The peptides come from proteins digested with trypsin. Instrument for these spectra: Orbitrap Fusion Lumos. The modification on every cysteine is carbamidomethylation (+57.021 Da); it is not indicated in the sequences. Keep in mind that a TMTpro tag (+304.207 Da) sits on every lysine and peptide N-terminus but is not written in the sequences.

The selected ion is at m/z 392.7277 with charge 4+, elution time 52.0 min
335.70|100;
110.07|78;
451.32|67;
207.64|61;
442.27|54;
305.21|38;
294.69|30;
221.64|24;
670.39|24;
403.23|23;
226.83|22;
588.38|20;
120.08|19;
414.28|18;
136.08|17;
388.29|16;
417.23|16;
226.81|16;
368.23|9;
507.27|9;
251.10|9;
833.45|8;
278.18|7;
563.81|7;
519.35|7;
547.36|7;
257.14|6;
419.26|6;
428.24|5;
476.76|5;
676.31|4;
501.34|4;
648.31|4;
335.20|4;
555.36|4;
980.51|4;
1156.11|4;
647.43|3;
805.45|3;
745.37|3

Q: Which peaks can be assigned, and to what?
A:
ion	m/z
y1 +K	451.32
y2 +H	588.38
y2++	294.69
y3++ +F	368.23
y5++ +DY	507.27
y6++ +L	563.81
b1 +H	442.27
b1++	221.64
b2 +L	555.36
b2++	278.18
b3 +D	670.39
b3++	335.70
b4 +Y	833.45
b4++	417.23
b5 +F	980.51
a1	414.28
a4	805.45
Imm-H	110.07
Imm-F	120.08
Imm-Y	136.08
tag ion	305.21

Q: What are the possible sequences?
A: HLDYFHK (99%)

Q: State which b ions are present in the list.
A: b1, b2, b3, b4 and b5.

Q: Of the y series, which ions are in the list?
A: y1, y2, y3, y5 and y6.